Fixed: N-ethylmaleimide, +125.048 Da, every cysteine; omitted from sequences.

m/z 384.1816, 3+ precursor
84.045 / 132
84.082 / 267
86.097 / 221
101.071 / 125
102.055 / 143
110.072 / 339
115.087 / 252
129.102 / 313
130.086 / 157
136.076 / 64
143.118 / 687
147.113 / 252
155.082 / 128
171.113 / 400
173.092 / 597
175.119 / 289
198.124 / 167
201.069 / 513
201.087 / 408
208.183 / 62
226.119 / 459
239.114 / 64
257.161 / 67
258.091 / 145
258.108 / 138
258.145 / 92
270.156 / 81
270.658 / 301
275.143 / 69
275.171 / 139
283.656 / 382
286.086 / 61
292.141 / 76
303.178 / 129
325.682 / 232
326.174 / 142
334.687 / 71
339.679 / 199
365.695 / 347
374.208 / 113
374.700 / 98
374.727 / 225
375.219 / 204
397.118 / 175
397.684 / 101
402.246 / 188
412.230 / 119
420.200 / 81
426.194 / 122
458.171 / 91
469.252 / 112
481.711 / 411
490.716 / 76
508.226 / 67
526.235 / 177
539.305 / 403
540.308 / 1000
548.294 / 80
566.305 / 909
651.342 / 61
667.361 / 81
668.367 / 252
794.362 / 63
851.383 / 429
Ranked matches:
#1 VAEGCPGHQK [confident]
Modifications: only the fixed ones; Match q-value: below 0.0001; Protein: Vinculin (Vinc, O46037); Position in protein: 421-430; Taxon: Drosophila melanogaster; Precursor neutral mass: 1149.523 Da
Interpreted peaks:
84.045 / 132 imm. E-H2O
84.082 / 267 imm. K-NH3
86.097 / 221 ?
101.071 / 125 imm. Q
102.055 / 143 imm. E
110.072 / 339 imm. H
115.087 / 252 ?
129.102 / 313 y1-H2O
130.086 / 157 y1-NH3
136.076 / 64 ?
143.118 / 687 a2
147.113 / 252 y1
155.082 / 128 ?
171.113 / 400 b2
173.092 / 597 ?
175.119 / 289 ?
198.124 / 167 ?
201.069 / 513 ?
201.087 / 408 ?
208.183 / 62 ?
226.119 / 459 ?
239.114 / 64 ?
257.161 / 67 y2-H2O
258.091 / 145 ?
258.108 / 138 internal AEG
258.145 / 92 y2-NH3
270.156 / 81 ?
270.658 / 301 ?
275.143 / 69 y5-NH3^2+
275.171 / 139 y2
283.656 / 382 y5^2+
286.086 / 61 ?
292.141 / 76 internal PGH
303.178 / 129 ?
325.682 / 232 ?
326.174 / 142 ?
334.687 / 71 ?
339.679 / 199 ?
365.695 / 347 ?
374.208 / 113 ?
374.700 / 98 ?
374.727 / 225 ?
375.219 / 204 ?
397.118 / 175 ?
397.684 / 101 y6^2+
402.246 / 188 ?
412.230 / 119 y3
420.200 / 81 internal PGHQ
426.194 / 122 y7^2+
458.171 / 91 ?
469.252 / 112 y4
481.711 / 411 y8-H2O^2+
490.716 / 76 y8^2+
508.226 / 67 ?
526.235 / 177 y9^2+
539.305 / 403 ?
540.308 / 1000 ?
548.294 / 80 ?
566.305 / 909 y5
651.342 / 61 ?
667.361 / 81 ?
668.367 / 252 ?
794.362 / 63 y6
851.383 / 429 y7

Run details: The sample material stems from Drosophila melanogaster. The sample: strain: S2R+; material: cells; genotype: control knockdown (lacZ dsRNA). The protease used was trypsin. Acquisition details: instrument Q Exactive Plus, fragmentation HCD.